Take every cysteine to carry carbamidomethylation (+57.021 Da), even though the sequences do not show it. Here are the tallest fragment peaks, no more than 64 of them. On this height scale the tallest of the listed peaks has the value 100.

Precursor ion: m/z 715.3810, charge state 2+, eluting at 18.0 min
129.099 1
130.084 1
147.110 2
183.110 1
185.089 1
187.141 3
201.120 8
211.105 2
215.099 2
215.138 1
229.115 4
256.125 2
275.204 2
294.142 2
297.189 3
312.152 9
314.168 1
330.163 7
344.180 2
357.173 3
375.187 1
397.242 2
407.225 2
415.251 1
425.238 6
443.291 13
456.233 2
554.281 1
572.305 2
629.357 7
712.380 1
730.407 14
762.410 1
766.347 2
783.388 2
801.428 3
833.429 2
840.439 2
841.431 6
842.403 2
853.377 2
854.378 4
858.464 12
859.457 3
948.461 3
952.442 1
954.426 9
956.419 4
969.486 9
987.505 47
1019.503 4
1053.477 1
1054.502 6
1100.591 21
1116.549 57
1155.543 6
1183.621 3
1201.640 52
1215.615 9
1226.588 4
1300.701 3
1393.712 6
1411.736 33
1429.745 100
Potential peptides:
1. EVTIEQTGEPAKK (confidence 0.99)
Modifications: none
Formula: C61H104N16O23
Precursor error: +1.0 ppm
Cleavages seen: 10 of 12
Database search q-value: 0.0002
Organism: Drosophila melanogaster
Observed mass: 1428.747 Da
Stretches of unproven order: G8-E9, P10-A11
What each peak is:
130.084: y1-NH3
147.110: y1
187.141: internal TI-CO
201.120: a2
211.105: b2-H2O
215.138: internal TI
229.115: b2
275.204: y2
297.189: internal PAK
312.152: b3-H2O
330.163: b3
344.180: internal TIE
425.238: b4-H2O
443.291: y4
554.281: b5-H2O
629.357: y6
712.380: y7-H2O
730.407: y7
783.388: b7-H2O
840.439: y8-H2O
841.431: y8-NH3
858.464: y8
969.486: y9-H2O
987.505: y9
1100.591: y10
1155.543: b11
1183.621: y11-H2O
1201.640: y11
1300.701: y12
1429.745: parent
Another precursor seems to contribute: TTATVTSGDQYQR [z=2] - b4 375.187, y6 766.347, y7 853.377, y8 954.426

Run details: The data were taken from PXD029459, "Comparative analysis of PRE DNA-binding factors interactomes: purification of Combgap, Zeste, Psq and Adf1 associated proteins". This sample is of Drosophila melanogaster origin. The digesting enzyme was trypsin. The instrument in this experiment was Orbitrap Fusion Lumos.